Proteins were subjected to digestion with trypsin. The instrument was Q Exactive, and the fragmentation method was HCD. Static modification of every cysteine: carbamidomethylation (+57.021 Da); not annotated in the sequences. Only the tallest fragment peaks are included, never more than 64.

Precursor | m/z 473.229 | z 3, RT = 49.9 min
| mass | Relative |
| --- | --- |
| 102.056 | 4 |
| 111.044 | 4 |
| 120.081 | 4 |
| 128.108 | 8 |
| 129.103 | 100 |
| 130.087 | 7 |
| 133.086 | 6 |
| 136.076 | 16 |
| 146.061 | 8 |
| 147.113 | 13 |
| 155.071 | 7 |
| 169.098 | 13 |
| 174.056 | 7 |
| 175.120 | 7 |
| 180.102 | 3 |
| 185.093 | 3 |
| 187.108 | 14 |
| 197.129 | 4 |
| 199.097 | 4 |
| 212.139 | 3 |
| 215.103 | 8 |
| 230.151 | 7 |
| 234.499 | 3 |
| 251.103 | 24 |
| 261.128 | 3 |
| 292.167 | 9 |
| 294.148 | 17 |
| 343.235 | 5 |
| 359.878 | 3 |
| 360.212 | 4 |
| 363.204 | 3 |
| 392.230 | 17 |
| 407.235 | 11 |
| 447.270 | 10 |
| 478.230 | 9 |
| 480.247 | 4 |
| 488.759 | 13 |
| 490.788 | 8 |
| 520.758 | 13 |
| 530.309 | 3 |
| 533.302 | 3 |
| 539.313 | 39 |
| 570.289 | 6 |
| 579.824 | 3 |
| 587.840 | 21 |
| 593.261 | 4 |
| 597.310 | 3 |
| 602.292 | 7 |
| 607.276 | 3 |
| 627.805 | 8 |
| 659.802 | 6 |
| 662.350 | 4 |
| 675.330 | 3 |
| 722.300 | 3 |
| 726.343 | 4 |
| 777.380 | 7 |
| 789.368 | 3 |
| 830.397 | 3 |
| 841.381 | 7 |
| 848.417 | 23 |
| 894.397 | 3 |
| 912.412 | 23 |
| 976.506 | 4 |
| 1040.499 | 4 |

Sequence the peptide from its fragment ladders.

Since the precursor at m/z 473.229 has charge 3+, its neutral mass is 1416.665 Da.

Stepping through the y ions from the C-terminus, beginning from water plus a proton (19.018):
y1 147.113: +128.095 = K
y2 294.148: +147.035 = M(+15.99)
y3 407.235: +113.087 = L/I
y4 597.310: +190.075 = W(+3.99)
y5 726.343: +129.033 = E
y6 841.381: +115.038 = D
y7 912.412: +71.031 = A
y8 1040.499: +128.087 = K
The gap from the last y ion to the whole peptide (MH+) is 377.17, which corresponds to residues left unassigned

Together the steps give <gap 377.17>KADEW(+3.99)LM(+15.99)K, with each open stretch written as its mass. L = Leu or Ile.

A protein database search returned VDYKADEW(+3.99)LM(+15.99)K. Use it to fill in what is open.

VDY accounts for the 377.17 gap (calc. 377.159).
The peptide's calculated mass is 1416.660 Da.

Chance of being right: 0.90
Explained peaks: 102.056 [imm(E)], 129.103 [y1-H2O], 130.087 [y1-NH3], 136.076 [imm(Y)], 147.113 [y1], 187.108 [a2], 215.103 [b2], 230.151 [y2-CH4SO], 294.148 [y2], 343.235 [y3-CH4SO], 363.204 [int(YKA)], 407.235 [y3], 478.230 [int(DYKA)], 488.759 [y8-CH4SO²⁺], 520.758 [y8²⁺], 570.289 [y9-CH4SO²⁺], 597.310 [y4], 602.292 [y9²⁺], 627.805 [y10-CH4SO²⁺], 659.802 [y10²⁺], 662.350 [y5-CH4SO], 726.343 [y5], 777.380 [y6-CH4SO], 841.381 [y6], 848.417 [y7-CH4SO], 894.397 [y7-H2O], 912.412 [y7], 976.506 [y8-CH4SO], 1040.499 [y8]